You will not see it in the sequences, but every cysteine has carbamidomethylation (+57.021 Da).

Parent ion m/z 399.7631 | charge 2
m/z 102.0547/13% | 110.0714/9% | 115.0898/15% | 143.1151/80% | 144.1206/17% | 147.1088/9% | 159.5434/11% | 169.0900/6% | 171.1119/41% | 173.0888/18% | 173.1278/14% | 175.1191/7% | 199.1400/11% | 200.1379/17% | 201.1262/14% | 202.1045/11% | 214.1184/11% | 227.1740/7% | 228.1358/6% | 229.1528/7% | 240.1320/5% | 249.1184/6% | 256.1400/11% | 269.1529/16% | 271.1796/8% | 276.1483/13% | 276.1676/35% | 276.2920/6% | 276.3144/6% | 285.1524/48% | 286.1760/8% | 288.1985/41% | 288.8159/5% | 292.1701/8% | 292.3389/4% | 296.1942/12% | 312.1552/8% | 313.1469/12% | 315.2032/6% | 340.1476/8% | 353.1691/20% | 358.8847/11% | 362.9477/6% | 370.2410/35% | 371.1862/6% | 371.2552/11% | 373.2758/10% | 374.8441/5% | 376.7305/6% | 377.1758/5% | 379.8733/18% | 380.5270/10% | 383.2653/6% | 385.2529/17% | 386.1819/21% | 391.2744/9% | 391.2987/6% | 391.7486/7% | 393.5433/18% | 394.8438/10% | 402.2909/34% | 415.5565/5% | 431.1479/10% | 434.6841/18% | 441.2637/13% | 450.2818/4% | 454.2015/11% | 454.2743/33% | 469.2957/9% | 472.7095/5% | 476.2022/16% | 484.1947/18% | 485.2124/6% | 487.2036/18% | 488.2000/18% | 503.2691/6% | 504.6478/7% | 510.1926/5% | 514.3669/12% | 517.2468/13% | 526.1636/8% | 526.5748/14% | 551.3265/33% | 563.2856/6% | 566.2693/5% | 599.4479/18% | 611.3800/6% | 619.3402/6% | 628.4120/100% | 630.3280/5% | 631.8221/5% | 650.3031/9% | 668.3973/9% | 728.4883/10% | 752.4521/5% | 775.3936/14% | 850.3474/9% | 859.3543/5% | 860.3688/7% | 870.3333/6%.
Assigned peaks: y1 +R (175.1191), y2 +I (288.1985), y4 +LL (514.3669), y5 +N (628.4120), y6 2+ +L (371.2552), b2 +GL (171.1119), b3 +N (285.1524), y2-NH3 (271.1796), y5-NH3 (611.3800), a2 (143.1151)
Peptide candidates:
1. GLNLLIR, probability 90%
Molecular formula: C36H67N11O9
Error: -0.8 ppm
Explained intensity: 26%
Bond coverage: 5 of 6
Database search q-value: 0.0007
Protein match: 5-oxoprolinase (OPLAH, O14841)
Measured neutral mass: 797.512 Da
Stretches of unproven order: none

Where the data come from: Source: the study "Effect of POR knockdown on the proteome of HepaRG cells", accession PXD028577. The sample material stems from Homo sapiens. Conditions of this sample: strain: HepaRG; material: differentiated HepaRG cells; genotype: vector control. The proteins had been digested by trypsin. Acquired on 6550 iFunnel Q-TOF LC/MS.